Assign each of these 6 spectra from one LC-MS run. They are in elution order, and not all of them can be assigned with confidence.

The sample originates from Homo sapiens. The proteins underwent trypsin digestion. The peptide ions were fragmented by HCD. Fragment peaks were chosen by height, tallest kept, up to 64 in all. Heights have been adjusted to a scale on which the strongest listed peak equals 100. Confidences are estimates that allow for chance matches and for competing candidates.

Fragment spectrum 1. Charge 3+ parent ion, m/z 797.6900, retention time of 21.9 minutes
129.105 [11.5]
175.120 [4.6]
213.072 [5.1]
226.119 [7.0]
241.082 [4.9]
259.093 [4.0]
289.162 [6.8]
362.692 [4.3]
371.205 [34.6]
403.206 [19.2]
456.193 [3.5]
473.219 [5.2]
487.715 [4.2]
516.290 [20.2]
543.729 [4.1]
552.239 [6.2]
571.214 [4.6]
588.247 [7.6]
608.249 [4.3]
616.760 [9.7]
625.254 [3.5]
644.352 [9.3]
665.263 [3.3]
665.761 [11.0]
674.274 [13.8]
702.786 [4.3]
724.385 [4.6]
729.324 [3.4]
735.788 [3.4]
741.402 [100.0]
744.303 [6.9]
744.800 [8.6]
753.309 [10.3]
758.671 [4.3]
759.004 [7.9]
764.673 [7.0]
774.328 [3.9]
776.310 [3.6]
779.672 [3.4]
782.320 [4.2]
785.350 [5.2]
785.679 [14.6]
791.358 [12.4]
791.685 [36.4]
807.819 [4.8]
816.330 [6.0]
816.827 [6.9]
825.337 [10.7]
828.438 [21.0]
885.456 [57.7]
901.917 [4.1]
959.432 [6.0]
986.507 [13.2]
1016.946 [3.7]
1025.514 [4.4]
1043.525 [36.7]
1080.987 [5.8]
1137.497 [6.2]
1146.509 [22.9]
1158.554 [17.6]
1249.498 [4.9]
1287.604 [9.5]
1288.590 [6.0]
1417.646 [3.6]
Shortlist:
* (ac)-GMKDDKEEEEDGTGSPQLNNR | 0.99
Interpreted peaks:
y1: 175.120
y2: 289.162
y3: 403.206
y4: 516.290
y5: 644.352
y6: 741.402
y6²⁺: 371.205
y7: 828.438
y8: 885.456
y9: 986.507
y10: 1043.525
y11: 1158.554
y12: 1287.604
y16²⁺: 901.917
y17²⁺: 959.432
y18²⁺: 1016.946
y19²⁺: 1080.987
y20²⁺: 1146.509
y20³⁺: 764.673
b14²⁺: 782.320
y6-NH3²⁺: 362.692
y10-H2O: 1025.514
y20-H2O²⁺: 1137.497
b2-H2O: 213.072
b4-H2O: 456.193
b5-H2O: 571.214
b9-H2O²⁺: 543.729
b10-H2O²⁺: 608.249
b11-H2O²⁺: 665.761
b13-H2O²⁺: 744.800
b15-H2O²⁺: 816.827
parent-H2O³⁺: 791.685
int. PQ: 226.119
int. EE-H2O: 241.082
int. EE: 259.093

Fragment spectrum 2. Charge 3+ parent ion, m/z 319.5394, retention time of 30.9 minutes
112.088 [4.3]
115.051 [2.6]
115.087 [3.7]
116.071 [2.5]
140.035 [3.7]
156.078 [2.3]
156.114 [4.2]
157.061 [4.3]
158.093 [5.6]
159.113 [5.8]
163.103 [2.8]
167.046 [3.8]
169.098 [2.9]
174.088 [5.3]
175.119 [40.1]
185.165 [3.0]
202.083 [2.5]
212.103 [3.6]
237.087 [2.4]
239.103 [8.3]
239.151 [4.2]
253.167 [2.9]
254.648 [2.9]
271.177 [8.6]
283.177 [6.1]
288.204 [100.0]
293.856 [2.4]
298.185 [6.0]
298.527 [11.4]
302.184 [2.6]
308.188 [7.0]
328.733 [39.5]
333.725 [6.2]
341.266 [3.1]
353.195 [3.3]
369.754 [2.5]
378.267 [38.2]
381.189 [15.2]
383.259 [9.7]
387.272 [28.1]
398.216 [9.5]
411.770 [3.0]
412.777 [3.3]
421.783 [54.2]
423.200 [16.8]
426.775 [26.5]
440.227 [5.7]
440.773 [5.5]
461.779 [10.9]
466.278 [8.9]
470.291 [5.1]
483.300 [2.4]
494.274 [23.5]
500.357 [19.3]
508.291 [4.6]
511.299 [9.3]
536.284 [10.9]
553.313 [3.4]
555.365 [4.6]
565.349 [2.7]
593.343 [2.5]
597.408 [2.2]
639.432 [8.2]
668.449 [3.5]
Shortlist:
* NSVRLVIR | 0.99
Interpreted peaks:
y1: 175.119
y2: 288.204
y3: 387.272
y4: 500.357
y5²⁺: 328.733
y6²⁺: 378.267
y7²⁺: 421.783
b2: 202.083
y1-NH3: 158.093
y2-NH3: 271.177
y5-NH3: 639.432
y6-NH3²⁺: 369.754
y7-H2O²⁺: 412.777
b4-NH3: 440.227
b5-NH3: 553.313
a2: 174.088
imm R-NH3: 112.088

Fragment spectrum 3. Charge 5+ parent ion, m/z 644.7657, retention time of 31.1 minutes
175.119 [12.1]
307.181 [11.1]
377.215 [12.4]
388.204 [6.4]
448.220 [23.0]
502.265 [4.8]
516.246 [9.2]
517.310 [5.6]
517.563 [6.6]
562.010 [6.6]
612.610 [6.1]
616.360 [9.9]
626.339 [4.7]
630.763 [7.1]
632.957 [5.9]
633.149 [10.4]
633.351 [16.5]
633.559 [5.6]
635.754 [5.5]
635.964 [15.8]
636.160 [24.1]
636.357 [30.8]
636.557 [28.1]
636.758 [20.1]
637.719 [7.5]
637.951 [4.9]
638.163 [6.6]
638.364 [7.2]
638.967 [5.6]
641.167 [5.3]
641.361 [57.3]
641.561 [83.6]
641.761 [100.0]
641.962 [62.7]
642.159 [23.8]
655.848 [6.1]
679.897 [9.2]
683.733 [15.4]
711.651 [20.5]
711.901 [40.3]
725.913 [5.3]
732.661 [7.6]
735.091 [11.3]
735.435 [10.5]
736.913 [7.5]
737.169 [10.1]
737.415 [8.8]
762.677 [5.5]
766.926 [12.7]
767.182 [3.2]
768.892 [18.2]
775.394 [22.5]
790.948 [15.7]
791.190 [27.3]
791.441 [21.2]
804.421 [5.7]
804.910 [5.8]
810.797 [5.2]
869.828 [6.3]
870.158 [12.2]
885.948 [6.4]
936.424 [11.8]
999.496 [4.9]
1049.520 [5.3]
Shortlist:
* RNSVRLVIRKVQYAPERPGPQPTAETTR | 0.90
Interpreted peaks:
y1: 175.119
y3: 377.215
y7: 775.394
y7²⁺: 388.204
y12²⁺: 655.848
y14²⁺: 768.892
y15²⁺: 804.421
y16²⁺: 885.948
y18²⁺: 999.496
y23³⁺: 869.828
b5²⁺: 307.181
b14³⁺: 562.010
parent-H2O⁵⁺: 641.167
parent-NH3⁵⁺: 641.361
parent-NH3⁵⁺ iso1: 641.561
parent-NH3⁵⁺ iso2: 641.761
parent-NH3⁵⁺ iso3: 641.962
y23³⁺ iso1: 870.158

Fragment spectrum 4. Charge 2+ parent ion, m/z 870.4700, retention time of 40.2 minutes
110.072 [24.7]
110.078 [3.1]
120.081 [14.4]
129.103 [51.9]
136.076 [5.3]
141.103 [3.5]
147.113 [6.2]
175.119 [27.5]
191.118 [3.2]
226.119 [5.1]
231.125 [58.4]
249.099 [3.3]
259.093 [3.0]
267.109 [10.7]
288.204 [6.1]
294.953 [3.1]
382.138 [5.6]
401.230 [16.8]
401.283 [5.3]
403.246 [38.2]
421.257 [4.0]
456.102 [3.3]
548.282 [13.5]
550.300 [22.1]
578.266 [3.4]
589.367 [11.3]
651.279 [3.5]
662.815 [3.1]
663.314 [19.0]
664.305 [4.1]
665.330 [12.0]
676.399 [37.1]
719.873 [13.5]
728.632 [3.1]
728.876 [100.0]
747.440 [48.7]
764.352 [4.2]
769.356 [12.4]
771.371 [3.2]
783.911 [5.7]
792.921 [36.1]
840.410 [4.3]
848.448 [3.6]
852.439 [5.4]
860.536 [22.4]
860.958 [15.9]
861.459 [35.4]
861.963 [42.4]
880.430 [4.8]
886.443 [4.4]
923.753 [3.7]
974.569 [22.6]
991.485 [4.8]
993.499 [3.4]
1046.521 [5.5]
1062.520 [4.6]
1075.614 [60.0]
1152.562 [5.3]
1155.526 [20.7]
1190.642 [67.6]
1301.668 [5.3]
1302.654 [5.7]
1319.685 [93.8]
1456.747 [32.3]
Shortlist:
* (ac)-LKHEDTNLASSTLLR | 0.50
* (ac)-LKHEDTNLASSTIIR | 0.50
Interpreted peaks, assuming the first:
y1: 175.119
y2: 288.204
y3: 401.283
y5: 589.367
y6: 676.399
y7: 747.440
y9: 974.569
y10: 1075.614
y11: 1190.642
y12: 1319.685
y13: 1456.747
y13²⁺: 728.876
y14²⁺: 792.921
b3: 421.257
b4: 550.300
b5: 665.330
b7: 880.430
b8: 993.499
y12-H2O: 1301.668
y12-NH3: 1302.654
y13-H2O²⁺: 719.873
y14-H2O²⁺: 783.911
b3-H2O: 403.246
b9-H2O: 1046.521
parent-H2O²⁺: 861.459
parent-NH3²⁺: 861.963
int. HE-H2O: 249.099
int. HE: 267.109
int. HED: 382.138
imm H: 110.072

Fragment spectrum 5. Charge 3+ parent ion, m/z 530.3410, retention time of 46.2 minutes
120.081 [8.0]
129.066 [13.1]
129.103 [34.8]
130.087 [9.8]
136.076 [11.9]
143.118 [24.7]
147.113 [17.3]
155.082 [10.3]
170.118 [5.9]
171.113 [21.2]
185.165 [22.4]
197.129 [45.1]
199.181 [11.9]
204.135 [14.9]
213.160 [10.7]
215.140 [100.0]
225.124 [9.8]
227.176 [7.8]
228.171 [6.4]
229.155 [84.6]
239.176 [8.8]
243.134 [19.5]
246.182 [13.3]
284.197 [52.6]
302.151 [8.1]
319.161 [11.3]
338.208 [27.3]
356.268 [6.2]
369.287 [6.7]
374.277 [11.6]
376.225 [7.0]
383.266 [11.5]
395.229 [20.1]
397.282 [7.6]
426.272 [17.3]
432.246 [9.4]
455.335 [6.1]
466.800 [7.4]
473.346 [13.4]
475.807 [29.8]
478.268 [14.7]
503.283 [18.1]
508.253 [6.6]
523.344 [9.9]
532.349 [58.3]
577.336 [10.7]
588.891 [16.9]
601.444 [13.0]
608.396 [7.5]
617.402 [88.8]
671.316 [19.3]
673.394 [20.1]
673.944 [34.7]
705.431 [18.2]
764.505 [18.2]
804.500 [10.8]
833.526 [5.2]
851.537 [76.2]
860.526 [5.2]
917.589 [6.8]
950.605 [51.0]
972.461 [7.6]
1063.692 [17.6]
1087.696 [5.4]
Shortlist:
* EILGIIVSYKVKVK | 0.99
Interpreted peaks:
y1: 147.113
y2: 246.182
y3: 374.277
y4: 473.346
y5: 601.444
y6: 764.505
y7: 851.537
y7²⁺: 426.272
y8: 950.605
y8²⁺: 475.807
y9: 1063.692
y9²⁺: 532.349
y10²⁺: 588.891
y11²⁺: 617.402
y12²⁺: 673.944
b2: 243.134
y1-H2O: 129.103
y1-NH3: 130.087
y2-H2O: 228.171
y2-NH3: 229.155
y3-H2O: 356.268
y4-H2O: 455.335
y7-H2O: 833.526
y8-H2O²⁺: 466.800
y9-H2O²⁺: 523.344
y11-H2O²⁺: 608.396
b2-H2O: 225.124
b3-H2O: 338.208
b4-H2O: 395.229
a2: 215.140
int. LG-CO: 143.118
int. LG: 171.113
int. IV-CO: 185.165
int. IL-CO: 199.181
int. IV: 213.160
int. IL: 227.176
int. ILG: 284.197
int. GIIV: 383.266
int. ILGI: 397.282
int. VSYK: 478.268
imm Y: 136.076

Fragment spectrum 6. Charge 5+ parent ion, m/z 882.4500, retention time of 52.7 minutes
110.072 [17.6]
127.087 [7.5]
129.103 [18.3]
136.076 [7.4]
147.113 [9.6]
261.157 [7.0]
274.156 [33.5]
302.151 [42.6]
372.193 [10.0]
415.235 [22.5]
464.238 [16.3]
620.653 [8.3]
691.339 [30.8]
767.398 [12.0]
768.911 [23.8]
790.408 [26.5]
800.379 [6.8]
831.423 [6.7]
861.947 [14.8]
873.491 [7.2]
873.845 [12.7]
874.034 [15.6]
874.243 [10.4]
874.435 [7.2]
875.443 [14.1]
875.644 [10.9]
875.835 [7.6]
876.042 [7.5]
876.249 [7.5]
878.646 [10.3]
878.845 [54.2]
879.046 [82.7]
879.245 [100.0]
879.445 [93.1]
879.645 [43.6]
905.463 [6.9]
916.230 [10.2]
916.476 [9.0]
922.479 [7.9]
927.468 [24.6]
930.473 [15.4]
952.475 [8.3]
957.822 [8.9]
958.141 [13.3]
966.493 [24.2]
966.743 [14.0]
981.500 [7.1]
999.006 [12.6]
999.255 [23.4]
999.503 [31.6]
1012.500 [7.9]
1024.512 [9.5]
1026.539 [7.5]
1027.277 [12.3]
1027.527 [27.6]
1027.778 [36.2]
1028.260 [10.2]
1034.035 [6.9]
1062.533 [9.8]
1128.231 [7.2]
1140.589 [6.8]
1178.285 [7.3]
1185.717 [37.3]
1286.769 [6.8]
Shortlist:
* HFLMSDRSLHLEASLDKELYYHGEPLNVNVHVTNNSTK | 0.60
Interpreted peaks:
y1: 147.113
y14²⁺: 768.911
y16²⁺: 861.947
y17²⁺: 930.473
y17³⁺: 620.653
y25³⁺: 957.822
y26³⁺: 981.500
y27³⁺: 1024.512
b24³⁺: 958.141
y1-H2O: 129.103
parent-H2O⁵⁺: 878.845
parent-NH3⁵⁺: 879.046
imm H: 110.072
imm Y: 136.076
parent-NH3⁵⁺ iso1: 879.245
parent-NH3⁵⁺ iso2: 879.445
parent-NH3⁵⁺ iso3: 879.645